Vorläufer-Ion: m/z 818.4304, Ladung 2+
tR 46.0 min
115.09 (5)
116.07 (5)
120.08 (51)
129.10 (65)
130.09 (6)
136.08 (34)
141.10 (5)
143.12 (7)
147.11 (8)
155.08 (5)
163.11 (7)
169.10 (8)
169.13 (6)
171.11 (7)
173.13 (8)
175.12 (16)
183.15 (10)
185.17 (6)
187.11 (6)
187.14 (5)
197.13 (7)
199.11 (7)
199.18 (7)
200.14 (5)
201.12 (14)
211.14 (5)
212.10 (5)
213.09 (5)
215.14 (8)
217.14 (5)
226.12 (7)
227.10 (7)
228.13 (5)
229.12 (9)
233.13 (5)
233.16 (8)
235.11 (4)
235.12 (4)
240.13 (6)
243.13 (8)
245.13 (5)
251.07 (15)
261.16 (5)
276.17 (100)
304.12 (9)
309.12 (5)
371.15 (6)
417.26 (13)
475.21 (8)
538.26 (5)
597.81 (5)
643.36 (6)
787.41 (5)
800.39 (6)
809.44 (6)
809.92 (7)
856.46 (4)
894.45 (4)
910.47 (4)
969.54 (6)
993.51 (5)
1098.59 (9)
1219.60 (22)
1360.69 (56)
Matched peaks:
* 276.17 = y2+
* 1360.69 = b11+
* 120.08 = imm. F
* 1219.60 = y10+
* 175.12 = y1+
* 201.12 = EV-CO internal
* 417.26 = b3+
* 1098.59 = b9+
* 229.12 = EV internal
* 215.14 = IE-CO internal
* 233.16 = a2+
* 243.13 = IE internal
* 809.92 = p-NH3++
* 199.11 = PE-CO internal
* 227.10 = PE internal
* 643.36 = b5+
* 538.26 = y4+
* 261.16 = b2+
* 200.14 = NI-CO internal
* 993.51 = y8+
* 228.13 = NI internal
* 856.46 = b7+
Peptide call: IFRPEVNIEFDTR
Est. probability: 99%
Also possible: none
Matched intensity: 52%; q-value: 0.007; Precursor neutral mass: 1634.846 Da; Specificity: one end was not made by the enzyme; Order not fixed by the main ion series: I1-F2, P4-E5, V6-N7, I8-E9, F10-D11

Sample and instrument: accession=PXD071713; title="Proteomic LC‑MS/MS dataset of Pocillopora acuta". Derived from Pocillopora acuta. Sample details: material: whole larvae (pool of 10); time: planula larva. The digestion used trypsin. The measurements used Q Exactive HF as the mass spectrometer and HCD for fragmentation.